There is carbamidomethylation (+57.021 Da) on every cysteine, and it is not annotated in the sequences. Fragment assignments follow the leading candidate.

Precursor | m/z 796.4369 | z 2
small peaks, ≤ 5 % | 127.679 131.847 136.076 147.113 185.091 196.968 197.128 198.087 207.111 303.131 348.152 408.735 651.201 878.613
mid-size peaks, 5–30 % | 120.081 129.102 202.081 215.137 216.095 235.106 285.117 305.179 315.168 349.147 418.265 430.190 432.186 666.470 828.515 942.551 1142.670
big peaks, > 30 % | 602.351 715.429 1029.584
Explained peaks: [(147.113, "y1"), (305.179, "y3"), (418.265, "y4"), (602.351, "y6"), (715.429, "y7"), (828.515, "y8"), (942.551, "y9"), (1029.584, "y10"), (1142.670, "y11"), (235.106, "b2"), (349.147, "b3"), (129.102, "y1-H2O"), (432.186, "b4-H2O"), (207.111, "a2"), (185.091, "internal PS"), (197.128, "internal TL-H2O"), (198.087, "internal NT-H2O"), (202.081, "internal SN"), (215.137, "internal TL"), (216.095, "internal NT"), (120.081, "Imm-F")]
Interpretation: FSNTLSNLLPSISAK
Assignment confidence: 99%
Calculated monoisotopic mass: 1590.8617 Da | Explained intensity: 85% | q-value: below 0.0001 | Protein match: Protein JSN1 (JSN1, P47135) | Protein positions: 59-73 | Neutral mass: 1590.859 Da

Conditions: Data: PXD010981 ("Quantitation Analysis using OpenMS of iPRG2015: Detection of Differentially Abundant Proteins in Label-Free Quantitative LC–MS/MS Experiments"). The sample analysed here came from Saccharomyces cerevisiae. Recorded for this sample: strain: S288c (ATCC 204508); material: tryptic digest of whole cells with spiked-in protein digests; spike-in mixture: sample 1. For digestion, trypsin was used. Spectra from Q Exactive, fragmentation method HCD.